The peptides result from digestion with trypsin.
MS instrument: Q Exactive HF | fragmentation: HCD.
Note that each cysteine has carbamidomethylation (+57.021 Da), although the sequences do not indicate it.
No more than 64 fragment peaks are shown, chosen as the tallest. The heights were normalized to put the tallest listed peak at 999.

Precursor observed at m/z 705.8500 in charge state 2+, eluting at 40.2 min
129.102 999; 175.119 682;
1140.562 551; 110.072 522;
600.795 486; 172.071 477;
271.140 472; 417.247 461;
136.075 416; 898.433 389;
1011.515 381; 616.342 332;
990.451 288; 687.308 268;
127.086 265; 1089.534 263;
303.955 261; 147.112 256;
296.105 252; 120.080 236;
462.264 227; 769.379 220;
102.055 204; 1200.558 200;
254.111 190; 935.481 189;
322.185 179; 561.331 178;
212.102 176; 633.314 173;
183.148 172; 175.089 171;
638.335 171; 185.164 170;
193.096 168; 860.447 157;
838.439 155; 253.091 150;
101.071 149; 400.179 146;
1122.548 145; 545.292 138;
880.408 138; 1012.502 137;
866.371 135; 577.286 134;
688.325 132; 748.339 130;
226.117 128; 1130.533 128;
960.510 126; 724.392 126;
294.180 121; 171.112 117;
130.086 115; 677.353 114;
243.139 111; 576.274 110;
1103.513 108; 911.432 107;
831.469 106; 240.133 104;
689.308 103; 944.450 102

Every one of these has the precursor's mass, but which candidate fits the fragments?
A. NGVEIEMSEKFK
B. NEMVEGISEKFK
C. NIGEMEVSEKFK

Answer: A

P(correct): 99%
Assigned peaks:
m/z 129.102: y_1-H2O
m/z 1140.562: y_9
m/z 172.071: b_2
m/z 271.140: b_3
m/z 898.433: y_7
m/z 1011.515: y_8
m/z 147.112: y_1
m/z 120.080: imm(F)
m/z 769.379: y_6
m/z 102.055: imm(E)
m/z 254.111: b_3-NH3
m/z 400.179: b_4
m/z 1122.548: y_9-H2O
m/z 880.408: y_7-H2O
m/z 294.180: y_2
m/z 130.086: y_1-NH3